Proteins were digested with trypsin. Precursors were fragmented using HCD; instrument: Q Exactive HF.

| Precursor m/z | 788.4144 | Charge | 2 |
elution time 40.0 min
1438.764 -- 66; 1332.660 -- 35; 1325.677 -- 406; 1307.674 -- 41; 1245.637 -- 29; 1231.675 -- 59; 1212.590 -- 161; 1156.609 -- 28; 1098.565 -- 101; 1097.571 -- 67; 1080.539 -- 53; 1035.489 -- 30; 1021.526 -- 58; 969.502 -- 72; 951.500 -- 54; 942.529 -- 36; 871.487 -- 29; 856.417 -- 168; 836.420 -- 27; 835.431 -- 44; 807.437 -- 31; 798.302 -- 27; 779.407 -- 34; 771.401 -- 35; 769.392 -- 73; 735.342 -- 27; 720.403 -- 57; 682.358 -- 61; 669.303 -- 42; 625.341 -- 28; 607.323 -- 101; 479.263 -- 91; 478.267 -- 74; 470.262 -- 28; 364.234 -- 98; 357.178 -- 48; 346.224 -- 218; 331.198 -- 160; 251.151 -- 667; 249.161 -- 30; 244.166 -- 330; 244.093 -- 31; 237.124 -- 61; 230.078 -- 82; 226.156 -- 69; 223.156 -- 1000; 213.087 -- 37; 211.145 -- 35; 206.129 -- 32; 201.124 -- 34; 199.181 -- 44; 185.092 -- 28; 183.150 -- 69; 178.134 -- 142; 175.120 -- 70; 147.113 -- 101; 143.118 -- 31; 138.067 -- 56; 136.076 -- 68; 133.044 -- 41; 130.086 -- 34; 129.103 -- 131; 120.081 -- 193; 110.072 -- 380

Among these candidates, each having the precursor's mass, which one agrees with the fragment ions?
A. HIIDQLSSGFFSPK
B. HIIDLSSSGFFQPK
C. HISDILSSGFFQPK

It's A: HIIDQLSSGFFSPK. Match counts for b and y ions: 23 for A, 10 for B and 6 for C.

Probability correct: 99%
Fragment annotation: imm H = 110.072, imm F = 120.081, y1-H2O = 129.103, y1-NH3 = 130.086, y1 = 147.113, internal SP = 185.092, internal LS = 201.124, a2 = 223.156, y2-H2O = 226.156, internal DQ = 244.093, y2 = 244.166, b2 = 251.151, y3 = 331.198, b3-H2O = 346.224, internal IDQ = 357.178, b3 = 364.234, internal IIDQ = 470.262, y4 = 478.267, b4 = 479.263, b5 = 607.323, y5 = 625.341, y6 = 682.358, b6 = 720.403, y7 = 769.392, parent-H2O(2+) = 779.407, b7 = 807.437, y8 = 856.417, b9 = 951.500, y9 = 969.502, b10-H2O = 1080.539, y10 = 1097.571, b10 = 1098.565, y11 = 1212.590, b11 = 1245.637, y12-H2O = 1307.674, y12 = 1325.677, b12 = 1332.660, y13 = 1438.764